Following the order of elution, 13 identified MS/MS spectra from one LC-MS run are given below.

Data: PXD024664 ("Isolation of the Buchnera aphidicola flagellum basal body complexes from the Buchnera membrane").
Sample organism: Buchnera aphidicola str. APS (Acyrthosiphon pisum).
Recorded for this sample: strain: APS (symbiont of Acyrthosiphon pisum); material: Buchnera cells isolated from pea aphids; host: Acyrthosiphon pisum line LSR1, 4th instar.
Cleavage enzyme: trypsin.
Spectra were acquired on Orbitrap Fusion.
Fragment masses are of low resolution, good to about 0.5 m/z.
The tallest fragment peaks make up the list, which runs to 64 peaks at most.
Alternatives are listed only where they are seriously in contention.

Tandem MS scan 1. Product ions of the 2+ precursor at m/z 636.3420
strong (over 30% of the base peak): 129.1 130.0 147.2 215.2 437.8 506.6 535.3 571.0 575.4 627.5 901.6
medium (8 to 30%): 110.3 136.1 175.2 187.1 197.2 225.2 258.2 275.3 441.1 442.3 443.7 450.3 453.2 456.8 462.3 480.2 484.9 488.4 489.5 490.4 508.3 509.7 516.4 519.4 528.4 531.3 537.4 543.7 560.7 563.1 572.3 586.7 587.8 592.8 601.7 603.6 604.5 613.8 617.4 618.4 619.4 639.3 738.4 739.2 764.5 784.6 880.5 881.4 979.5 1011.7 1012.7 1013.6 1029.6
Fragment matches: y1 +K = 147.2, y2 +K = 275.3, y4 +NV = 488.4, y5 +E = 617.4, y6 +F = 764.5, y7 +H = 901.6, y8 +Q = 1029.6, b4 = 508.3, y1-H2O = 129.1, y2-NH3 = 258.2, b2-H2O = 225.2, b7-H2O = 880.5, b8-H2O = 979.5, a2 = 215.2, precursor-H2O²⁺ = 627.5, H immonium = 110.3
Suggested sequence: EIQHFENVKK
Probability: 0.99
Chemical formula: C57H90N16O17; Calculated mass: 1270.6670 Da; Precursor error: +1.9 ppm; Protein: Periplasmic chaperone PpiD (ppiD, P57550); Observed mass: 1270.669 Da

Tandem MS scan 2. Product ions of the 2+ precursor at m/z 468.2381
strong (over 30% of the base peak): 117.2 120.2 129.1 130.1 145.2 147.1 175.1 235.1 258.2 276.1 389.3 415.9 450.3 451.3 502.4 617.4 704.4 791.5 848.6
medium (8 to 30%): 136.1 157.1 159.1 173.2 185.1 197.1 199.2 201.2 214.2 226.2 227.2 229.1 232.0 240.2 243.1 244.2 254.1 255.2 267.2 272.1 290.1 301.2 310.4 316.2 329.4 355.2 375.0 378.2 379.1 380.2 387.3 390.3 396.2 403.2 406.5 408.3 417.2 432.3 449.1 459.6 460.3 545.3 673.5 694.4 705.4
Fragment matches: y1 +K = 147.1, y2 +E = 276.1, y3 +L = 389.3, y4 +I = 502.4, y5 +D = 617.4, y6 +S = 704.4, y7 +S = 791.5, y8 +G = 848.6, b2 +SG = 145.2, b3 +S = 232.0, y1-H2O = 129.1, b4-H2O = 301.2, a2 = 117.2, y3 13C = 390.3, y6 13C = 705.4
Suggested sequence: SGSSDILEK
Probability: 0.99
Chemical formula: C38H66N10O17; Calculated mass: 934.4607 Da; Precursor error: +1.0 ppm; Protein: Anthranilate phosphoribosyltransferase (trpD, P57367); Observed mass: 934.462 Da

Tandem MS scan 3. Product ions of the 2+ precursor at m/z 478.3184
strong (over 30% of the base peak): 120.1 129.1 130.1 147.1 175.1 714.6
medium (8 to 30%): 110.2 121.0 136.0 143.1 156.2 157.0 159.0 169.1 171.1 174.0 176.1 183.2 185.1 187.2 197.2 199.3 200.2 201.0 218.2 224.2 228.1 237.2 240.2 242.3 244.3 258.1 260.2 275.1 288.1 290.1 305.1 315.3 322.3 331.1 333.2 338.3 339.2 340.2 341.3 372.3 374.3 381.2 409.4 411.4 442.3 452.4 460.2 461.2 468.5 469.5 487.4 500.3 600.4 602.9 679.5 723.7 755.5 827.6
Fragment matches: y1 +K = 147.1, y2 +I = 260.2, y3 +N = 374.3, y4 +I = 487.4, y4²⁺ = 244.3, y5 +I = 600.4, y6 +N = 714.6, y7 +L = 827.6, b2 +KL = 242.3, y1-H2O = 129.1, b2-H2O = 224.2, b3-H2O = 338.3, b3-NH3 = 339.2, b4-NH3 = 452.4, b6-NH3 = 679.5
Suggested sequence: KLNIINIK
Probability: 0.99
Chemical formula: C44H82N12O11; Calculated mass: 954.6226 Da; Precursor error: -0.4 ppm; Protein: Lipoyl synthase (lipA, P57357); Observed mass: 954.622 Da

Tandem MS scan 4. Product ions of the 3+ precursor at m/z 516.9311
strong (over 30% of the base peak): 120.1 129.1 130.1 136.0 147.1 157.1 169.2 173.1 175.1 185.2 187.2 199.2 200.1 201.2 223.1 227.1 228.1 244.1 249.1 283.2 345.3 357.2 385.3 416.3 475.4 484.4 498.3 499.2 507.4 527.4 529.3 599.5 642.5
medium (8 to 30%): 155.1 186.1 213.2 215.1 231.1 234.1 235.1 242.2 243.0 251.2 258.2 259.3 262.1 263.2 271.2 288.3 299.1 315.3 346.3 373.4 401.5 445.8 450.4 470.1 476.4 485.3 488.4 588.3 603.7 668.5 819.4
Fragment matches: y1 +K = 147.1, y5 = 588.3, y6²⁺ +T = 345.3, y8²⁺ +DY = 484.4, y10²⁺ +TE = 599.5, b2 +SY = 251.2, y1-H2O = 129.1, y2-NH3 = 258.2, a2 = 223.1, Y immonium = 136.0
Suggested sequence: SYTTEDYTSIIKK
Probability: 0.99
Chemical formula: C69H109N15O25; Calculated mass: 1547.7719 Da; Precursor error: -0.3 ppm; Protein: tRNA-2-methylthio-N(6)-dimethylallyladenosine synthase (miaB, P57516); Observed mass: 1547.771 Da

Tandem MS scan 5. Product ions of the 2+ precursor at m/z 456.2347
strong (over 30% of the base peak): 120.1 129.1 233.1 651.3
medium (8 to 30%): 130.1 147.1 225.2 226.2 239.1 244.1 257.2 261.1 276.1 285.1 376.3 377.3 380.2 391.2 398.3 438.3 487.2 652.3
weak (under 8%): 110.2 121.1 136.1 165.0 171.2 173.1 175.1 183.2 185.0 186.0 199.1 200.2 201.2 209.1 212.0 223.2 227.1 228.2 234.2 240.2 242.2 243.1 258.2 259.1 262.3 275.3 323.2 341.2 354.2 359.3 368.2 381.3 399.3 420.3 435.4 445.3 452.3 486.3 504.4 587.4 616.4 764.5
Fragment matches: y1 +K = 147.1, y3 +DN = 376.3, y5 +FQ = 651.3, y6 +L = 764.5, y1-H2O = 129.1, y3-NH3 = 359.3, y4-H2O = 486.3, y4-NH3 = 487.2, b3-NH3 = 391.2, a2 = 233.1, a3 = 380.2, y2-NH3 or b2-NH3 = 244.1, y2 or b2 = 261.1, y5 13C = 652.3
Suggested sequence: FLFQDNK
Probability: 0.99
Chemical formula: C43H62N10O12; Calculated mass: 910.4549 Da; Precursor error: -0.0 ppm; Protein: Lysine--tRNA ligase (lysS, P57512); Observed mass: 910.455 Da

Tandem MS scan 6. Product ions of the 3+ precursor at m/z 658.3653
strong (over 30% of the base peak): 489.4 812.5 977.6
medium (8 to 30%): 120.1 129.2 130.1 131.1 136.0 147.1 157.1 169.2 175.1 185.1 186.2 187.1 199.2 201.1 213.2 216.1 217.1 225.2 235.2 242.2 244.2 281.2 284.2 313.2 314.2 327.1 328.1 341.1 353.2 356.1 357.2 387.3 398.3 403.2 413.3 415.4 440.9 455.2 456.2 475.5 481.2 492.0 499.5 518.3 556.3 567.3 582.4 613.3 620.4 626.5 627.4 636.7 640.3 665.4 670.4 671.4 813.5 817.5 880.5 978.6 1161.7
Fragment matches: y1 +K = 147.1, y6 = 613.3, y7 +G = 670.4, y9 +PI = 880.5, y9²⁺ = 440.9, y10 +P = 977.6, y10²⁺ = 489.4, y12 +PS = 1161.7, b2 +LQ = 242.2, b6 = 556.3, b7 +A = 627.4, b10²⁺ +ANP = 455.2, y1-H2O = 129.2, b2-NH3 = 225.2, a3 = 313.2, y3-H2O or b7²⁺ = 314.2, b9 or b18-H2O²⁺ = 812.5, y7 13C = 671.4, y10 13C = 978.6
Suggested sequence: LQVSAGAANPSPPIGPALGQK
Probability: 0.99
Chemical formula: C87H145N25O27; Calculated mass: 1972.0742 Da; Precursor error: -0.1 ppm; Protein: Large ribosomal subunit protein uL11 (rplK, P57150); Observed mass: 1972.074 Da

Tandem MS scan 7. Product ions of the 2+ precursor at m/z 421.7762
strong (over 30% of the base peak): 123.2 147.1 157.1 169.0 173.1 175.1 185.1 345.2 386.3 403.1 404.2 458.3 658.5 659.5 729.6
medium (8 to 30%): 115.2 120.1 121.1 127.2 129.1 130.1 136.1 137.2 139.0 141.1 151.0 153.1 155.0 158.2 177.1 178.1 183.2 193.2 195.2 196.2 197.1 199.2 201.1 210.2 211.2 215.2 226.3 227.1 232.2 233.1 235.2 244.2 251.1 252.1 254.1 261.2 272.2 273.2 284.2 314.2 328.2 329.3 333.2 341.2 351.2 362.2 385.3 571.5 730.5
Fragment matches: y1 +R = 175.1, y2 +G = 232.2, y3 +L = 345.2, y4 +L = 458.3, y5 +L = 571.5, y6 +S = 658.5, y7 +A = 729.6, b2 +LA = 185.1, b3 +S = 272.2, b4 +L = 385.3, y2-NH3 = 215.2, y3-NH3 = 328.2, b3-H2O = 254.1, a3 = 244.2, a2 or y1-H2O = 157.1, y6 13C = 659.5, y7 13C = 730.5
Suggested sequence: LASLLLGR
Probability: 0.99
Chemical formula: C38H71N11O10; Calculated mass: 841.5385 Da; Precursor error: -0.8 ppm; Protein: Bifunctional riboflavin kinase/FMN adenylyltransferase (ribF, P57250); Observed mass: 841.538 Da

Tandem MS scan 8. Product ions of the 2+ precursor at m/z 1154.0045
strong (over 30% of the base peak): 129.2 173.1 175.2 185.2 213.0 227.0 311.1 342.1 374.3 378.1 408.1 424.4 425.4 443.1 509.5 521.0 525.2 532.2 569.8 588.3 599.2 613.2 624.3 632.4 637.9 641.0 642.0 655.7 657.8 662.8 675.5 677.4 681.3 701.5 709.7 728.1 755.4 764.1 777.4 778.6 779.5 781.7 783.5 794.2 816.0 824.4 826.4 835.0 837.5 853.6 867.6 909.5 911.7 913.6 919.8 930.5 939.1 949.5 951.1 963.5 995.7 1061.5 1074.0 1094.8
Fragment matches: y1 +R = 175.2, y9 = 909.5, b2 +YM[Oxidation] = 311.1, b3 +L = 424.4, b7 = 837.5
Suggested sequence: YM[Oxidation]LIDGQGNFGSVDGDSAAAM[Oxidation]R
Probability: 0.90
Chemical formula: C95H147N27O36S2; Calculated mass: 2305.9943 Da; Precursor error: +0.0 ppm; Protein: DNA gyrase subunit A (gyrA, P57277); Observed mass: 2305.994 Da

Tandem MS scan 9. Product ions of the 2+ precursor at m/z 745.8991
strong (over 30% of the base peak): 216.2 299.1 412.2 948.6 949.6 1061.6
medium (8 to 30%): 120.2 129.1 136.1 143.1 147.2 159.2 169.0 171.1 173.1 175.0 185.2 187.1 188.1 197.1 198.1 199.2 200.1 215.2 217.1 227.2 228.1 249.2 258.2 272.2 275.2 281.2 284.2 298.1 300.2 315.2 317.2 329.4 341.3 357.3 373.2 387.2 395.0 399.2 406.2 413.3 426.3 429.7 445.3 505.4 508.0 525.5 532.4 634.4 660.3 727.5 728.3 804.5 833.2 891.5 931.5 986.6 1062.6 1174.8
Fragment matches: y1 +K = 147.2, y2 +Q = 275.2, y3 +M = 406.2, y4 +V = 505.4, y5 +E = 634.4, y7 +GL = 804.5, y8 +S = 891.5, y9 +G = 948.6, y10 +I = 1061.6, y11 +L = 1174.8, b2 +NT = 216.2, b3 +T = 317.2, b10 = 986.6, y2-NH3 = 258.2, y9-NH3 = 931.5, b2-NH3 = 199.2, b3-H2O = 299.1, b4-H2O = 412.2, b5-H2O = 525.5, y9 13C = 949.6, y10 13C = 1062.6
Suggested sequence: NTTLIGSGLEVMQK
Probability: 0.99
Chemical formula: C63H111N17O22S; Calculated mass: 1489.7810 Da; Precursor error: +1.8 ppm; Protein: Metalloprotease TldD homolog (tldD, P57478); Observed mass: 1489.784 Da

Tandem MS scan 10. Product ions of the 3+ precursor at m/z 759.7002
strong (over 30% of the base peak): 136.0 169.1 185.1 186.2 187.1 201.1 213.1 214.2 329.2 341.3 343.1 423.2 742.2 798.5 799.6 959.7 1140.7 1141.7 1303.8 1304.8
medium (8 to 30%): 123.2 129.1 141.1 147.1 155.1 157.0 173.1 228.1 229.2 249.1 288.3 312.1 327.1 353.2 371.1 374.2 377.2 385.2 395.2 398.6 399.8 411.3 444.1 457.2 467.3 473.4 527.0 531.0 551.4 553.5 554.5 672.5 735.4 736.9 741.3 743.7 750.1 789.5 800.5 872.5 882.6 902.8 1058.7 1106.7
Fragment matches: y1 +K = 147.1, y3 +PV = 343.1, y8 = 872.5, y9 +S = 959.7, y10 +V = 1058.7, b2 +DG = 173.1, b12 = 1106.7, y5-H2O = 553.5, y14-H2O²⁺ = 743.7, b6-H2O = 467.3, y4 or a6 = 457.2, y6 or y13²⁺ = 672.5
Suggested sequence: DGPSAGAAM[Oxidation]C[Carbamidomethyl]TAIVSSLTNNPVK
Probability: 0.90
Chemical formula: C93H157N27O35S2; Calculated mass: 2276.0777 Da; Precursor error: +0.5 ppm; Protein: Lon protease (lon, P57549); Observed mass: 2276.079 Da

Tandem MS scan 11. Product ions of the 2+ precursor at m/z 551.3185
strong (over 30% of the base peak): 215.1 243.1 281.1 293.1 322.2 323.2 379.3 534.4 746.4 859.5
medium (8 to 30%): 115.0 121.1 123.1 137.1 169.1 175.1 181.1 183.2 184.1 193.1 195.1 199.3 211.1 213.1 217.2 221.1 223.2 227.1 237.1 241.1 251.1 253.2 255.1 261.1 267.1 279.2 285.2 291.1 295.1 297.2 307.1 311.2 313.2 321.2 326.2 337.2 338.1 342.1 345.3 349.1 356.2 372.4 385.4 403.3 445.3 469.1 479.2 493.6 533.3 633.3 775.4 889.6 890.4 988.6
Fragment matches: y1 +R = 175.1, y2 +F = 322.2, y4 +PD = 534.4, y5 +V = 633.3, y6 +L = 746.4, y7 +I = 859.5, y8 +E = 988.6, b2 +IE = 243.1, b3 +I = 356.2, a2 = 215.1
Suggested sequence: IEILVPDFR
Probability: 0.99
Chemical formula: C52H84N12O14; Calculated mass: 1100.6230 Da; Precursor error: -0.5 ppm; Protein: Lipoyl synthase (lipA, P57357); Observed mass: 1100.622 Da

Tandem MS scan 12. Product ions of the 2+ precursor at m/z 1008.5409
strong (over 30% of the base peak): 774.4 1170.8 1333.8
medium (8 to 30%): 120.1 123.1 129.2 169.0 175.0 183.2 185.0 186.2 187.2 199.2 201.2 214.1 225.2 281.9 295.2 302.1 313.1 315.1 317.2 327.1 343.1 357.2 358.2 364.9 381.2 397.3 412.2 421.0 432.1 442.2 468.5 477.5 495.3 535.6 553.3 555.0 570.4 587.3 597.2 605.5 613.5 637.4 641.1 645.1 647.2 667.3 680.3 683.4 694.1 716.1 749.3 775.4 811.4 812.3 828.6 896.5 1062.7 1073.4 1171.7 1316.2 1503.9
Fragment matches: y1 +R = 175.0, y7 = 774.4, y10 +AID = 1073.4, y11 +P = 1170.8, y12 +Y = 1333.8, y12²⁺ = 667.3, y14 +GI = 1503.9, b3 +QIA = 313.1, b6 +SLG = 570.4, b7 +I = 683.4, b2-NH3 = 225.2, b3-H2O = 295.2, b5-H2O = 495.3, b6-NH3 = 553.3, b8-H2O = 828.6, a2 = 214.1, y7 13C = 775.4, y11 13C = 1171.7
Suggested sequence: QIASLGIYPAIDPLNSTSR
Probability: 0.90
Chemical formula: C89H146N24O29; Calculated mass: 2015.0688 Da; Precursor error: -0.7 ppm; Protein: ATP synthase subunit beta (atpD, P57124); Observed mass: 2015.067 Da

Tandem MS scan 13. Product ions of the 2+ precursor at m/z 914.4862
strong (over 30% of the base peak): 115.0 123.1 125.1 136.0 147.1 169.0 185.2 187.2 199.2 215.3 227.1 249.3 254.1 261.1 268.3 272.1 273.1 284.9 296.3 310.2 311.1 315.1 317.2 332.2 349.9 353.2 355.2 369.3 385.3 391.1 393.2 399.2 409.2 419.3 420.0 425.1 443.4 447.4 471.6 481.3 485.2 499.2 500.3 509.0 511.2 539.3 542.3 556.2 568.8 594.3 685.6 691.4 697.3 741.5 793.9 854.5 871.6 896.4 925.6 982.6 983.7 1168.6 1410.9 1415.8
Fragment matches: y1 +K = 147.1, y2 +Y = 310.2, y4 +GN = 481.3, y5 +L = 594.3, y6 +F = 741.5, y7 +I = 854.5, y8 +A = 925.6, y10 +DQ = 1168.6, b2 +IT = 215.3, b3 +G = 272.1, b4 +F = 419.3, b3-H2O = 254.1, a2 = 187.2, Y immonium = 136.0
Suggested sequence: ITGFIQDQAIFLGNYK
Probability: 0.99
Chemical formula: C86H130N20O24; Calculated mass: 1826.9567 Da; Precursor error: +0.6 ppm; Protein: Flagellar motor switch protein FliM (fliM, P57182); Observed mass: 1826.958 Da